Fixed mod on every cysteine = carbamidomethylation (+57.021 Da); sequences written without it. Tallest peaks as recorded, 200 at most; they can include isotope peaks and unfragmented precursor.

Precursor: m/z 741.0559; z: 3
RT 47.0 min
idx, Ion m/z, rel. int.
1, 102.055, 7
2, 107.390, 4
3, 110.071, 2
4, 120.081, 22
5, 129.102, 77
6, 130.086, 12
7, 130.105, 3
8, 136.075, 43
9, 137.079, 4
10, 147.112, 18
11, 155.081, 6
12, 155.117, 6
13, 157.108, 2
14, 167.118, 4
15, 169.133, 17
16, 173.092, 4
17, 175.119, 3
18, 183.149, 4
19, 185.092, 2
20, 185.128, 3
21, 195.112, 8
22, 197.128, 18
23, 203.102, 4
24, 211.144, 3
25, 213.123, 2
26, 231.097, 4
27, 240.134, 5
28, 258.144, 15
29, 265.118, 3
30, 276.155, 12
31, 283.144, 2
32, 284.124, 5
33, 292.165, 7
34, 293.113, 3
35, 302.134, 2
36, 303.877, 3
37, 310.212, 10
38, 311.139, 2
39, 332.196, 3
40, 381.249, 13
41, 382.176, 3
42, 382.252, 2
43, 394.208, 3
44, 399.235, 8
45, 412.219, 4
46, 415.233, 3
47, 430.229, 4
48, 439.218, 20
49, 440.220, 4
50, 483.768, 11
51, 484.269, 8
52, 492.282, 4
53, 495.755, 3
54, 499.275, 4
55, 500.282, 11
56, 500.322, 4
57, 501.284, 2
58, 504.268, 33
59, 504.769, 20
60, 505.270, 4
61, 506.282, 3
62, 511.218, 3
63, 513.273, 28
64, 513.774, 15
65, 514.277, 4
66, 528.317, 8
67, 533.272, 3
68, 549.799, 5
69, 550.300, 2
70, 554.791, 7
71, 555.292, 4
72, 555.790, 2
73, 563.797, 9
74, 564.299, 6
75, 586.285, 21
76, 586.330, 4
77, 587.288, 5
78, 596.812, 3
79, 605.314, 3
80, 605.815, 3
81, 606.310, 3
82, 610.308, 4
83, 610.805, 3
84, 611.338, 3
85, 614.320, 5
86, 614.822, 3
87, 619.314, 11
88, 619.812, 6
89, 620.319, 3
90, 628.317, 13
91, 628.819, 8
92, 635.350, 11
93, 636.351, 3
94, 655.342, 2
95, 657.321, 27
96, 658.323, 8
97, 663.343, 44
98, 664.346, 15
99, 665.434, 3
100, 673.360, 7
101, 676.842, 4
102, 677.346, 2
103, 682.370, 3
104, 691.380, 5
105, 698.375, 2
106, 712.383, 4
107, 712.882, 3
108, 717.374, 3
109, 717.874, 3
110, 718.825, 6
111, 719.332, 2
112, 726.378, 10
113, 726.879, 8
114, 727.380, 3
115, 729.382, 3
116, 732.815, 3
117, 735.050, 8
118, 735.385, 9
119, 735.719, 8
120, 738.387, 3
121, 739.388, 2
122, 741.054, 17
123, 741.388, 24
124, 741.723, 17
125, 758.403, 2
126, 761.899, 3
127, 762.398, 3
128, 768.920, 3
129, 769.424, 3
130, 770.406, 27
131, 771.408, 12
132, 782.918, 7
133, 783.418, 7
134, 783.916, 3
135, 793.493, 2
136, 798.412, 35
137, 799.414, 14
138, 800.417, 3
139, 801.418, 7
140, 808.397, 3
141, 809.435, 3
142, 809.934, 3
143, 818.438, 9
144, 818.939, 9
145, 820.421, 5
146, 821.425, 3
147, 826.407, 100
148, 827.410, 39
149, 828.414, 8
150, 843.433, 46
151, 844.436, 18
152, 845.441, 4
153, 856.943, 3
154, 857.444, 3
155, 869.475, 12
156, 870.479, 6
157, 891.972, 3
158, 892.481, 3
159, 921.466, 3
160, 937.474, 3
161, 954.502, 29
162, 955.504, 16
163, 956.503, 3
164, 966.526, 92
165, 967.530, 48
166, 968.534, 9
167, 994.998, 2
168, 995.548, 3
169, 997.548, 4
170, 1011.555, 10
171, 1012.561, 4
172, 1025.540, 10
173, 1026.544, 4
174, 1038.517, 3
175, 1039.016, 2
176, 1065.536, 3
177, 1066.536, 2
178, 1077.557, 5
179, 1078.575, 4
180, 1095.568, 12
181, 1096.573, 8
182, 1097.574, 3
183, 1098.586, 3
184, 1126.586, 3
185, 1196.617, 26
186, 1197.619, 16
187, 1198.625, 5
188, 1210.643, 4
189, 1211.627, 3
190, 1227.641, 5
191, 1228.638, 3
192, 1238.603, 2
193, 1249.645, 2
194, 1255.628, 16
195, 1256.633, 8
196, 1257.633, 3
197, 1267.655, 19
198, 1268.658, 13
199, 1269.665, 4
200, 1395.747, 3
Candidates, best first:
1) RLETYYKATEPVIAFYEK (prob. 99%)
Modifications: none | Chemical formula: C105H157N23O30 | Mass error: -0.4 ppm | Explained intensity: 83% | Protein: Adenylate kinase isoenzyme 1 (AK1, P00568) | Position in protein: 149-166 | Protein's organism: Homo sapiens | Neutral mass: 2220.146 Da | Order not shown by the fragments: R1-E3
Matched peaks:
- Imm-E, 102.055
- Imm-F, 120.081
- y1-H2O+, 129.102
- y1-NH3+, 130.086
- y1-H2O+ isotope, 130.105
- Imm-Y, 136.075
- Imm-Y isotope, 137.079
- y1+, 147.112
- internal AT-H2O, 155.081
- internal PV-CO, 169.133
- internal AT, 173.092
- internal IA, 185.128
- internal PV, 197.128
- internal ET-CO, 203.102
- internal ET, 231.097
- y2-H2O+, 258.144
- internal TY, 265.118
- y2+, 276.155
- internal FY-CO, 283.144
- internal ATE-H2O, 284.124
- internal YK, 292.165
- internal YE, 293.113
- internal ATE, 302.134
- internal PVI, 310.212
- internal FY, 311.139
- internal IAF, 332.196
- internal PVIA, 381.249
- internal AFY, 382.176
- internal PVIA isotope, 382.252
- b3+, 399.235
- internal KATE, 430.229
- y3+, 439.218
- y3+ isotope, 440.220
- y8++, 483.768
- y8++ isotope, 484.269
- b4+, 500.282
- b4+ isotope, 501.284
- b8-H2O++, 504.268
- b8-H2O++ isotope, 504.769
- b8-H2O++ 2nd isotope, 505.270
- internal AFYE, 511.218
- b8++, 513.273
- b8++ isotope, 513.774
- b8++ 2nd isotope, 514.277
- internal PVIAF, 528.317
- b9-H2O++, 554.791
- b9-H2O++ isotope, 555.292
- b9-H2O++ 2nd isotope, 555.790
- b9++, 563.797
- b9++ isotope, 564.299
- y4+, 586.285
- y4+ isotope, 587.288
- b10-H2O++, 619.314
- b10-H2O++ isotope, 619.812
- b10-H2O++ 2nd isotope, 620.319
- b10++, 628.317
- b10++ isotope, 628.819
- a5+, 635.350
- a5+ isotope, 636.351
- y5+, 657.321
- y5+ isotope, 658.323
- b5+, 663.343
- b5+ isotope, 664.346
- b11++, 676.842
- b11++ isotope, 677.346
- internal PVIAFY, 691.380
- y12++, 698.375
- b12-H2O++, 717.374
- b12-H2O++ isotope, 717.874
- b12++, 726.378
- b12++ isotope, 726.879
- b12++ 2nd isotope, 727.380
- parent-H2O+++, 735.050
- parent-H2O+++ isotope, 735.385
- parent-H2O+++ 2nd isotope, 735.719
- parent+++, 741.054
- parent+++ isotope, 741.388
- parent+++ 2nd isotope, 741.723
- y6+, 770.406
- y6+ isotope, 771.408
- b13++, 782.918
- b13++ isotope, 783.418
- b13++ 2nd isotope, 783.916
- a6+, 798.412
- a6+ isotope, 799.414
- a6+ 2nd isotope, 800.417
- b6-H2O+, 808.397
- b14-H2O++, 809.435
- b14-H2O++ isotope, 809.934
- b14++, 818.438
- b14++ isotope, 818.939
- b6+, 826.407
- b6+ isotope, 827.410
- b6+ 2nd isotope, 828.414
- y7+, 869.475
- y7+ isotope, 870.479
- b15++, 891.972
- b15++ isotope, 892.481
- b7-NH3+, 937.474
- b7+, 954.502
- b7+ isotope, 955.504
- b7+ 2nd isotope, 956.503
- y8+, 966.526
- y8+ isotope, 967.530
- y8+ 2nd isotope, 968.534
- a8+, 997.548
- b8+, 1025.540
- b8+ isotope, 1026.544
- y9-H2O+, 1077.557
- y9+, 1095.568
- y9+ isotope, 1096.573
- y9+ 2nd isotope, 1097.574
- a9+, 1098.586
- b9+, 1126.586
- y10+, 1196.617
- y10+ isotope, 1197.619
- y10+ 2nd isotope, 1198.625
- a10+, 1227.641
- a10+ isotope, 1228.638
- b10-NH3+, 1238.603
- y11-H2O+, 1249.645
- b10+, 1255.628
- b10+ isotope, 1256.633
- b10+ 2nd isotope, 1257.633
- y11+, 1267.655
- y11+ isotope, 1268.658
- y11+ 2nd isotope, 1269.665
- y12+, 1395.747

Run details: The specimen is from Homo sapiens. Experimental condition: material: right atrium biopsy; clinical group: mitral valve regurgitation; fraction: 3. Proteolytic enzyme: trypsin. Spectra from Q Exactive, fragmentation method HCD.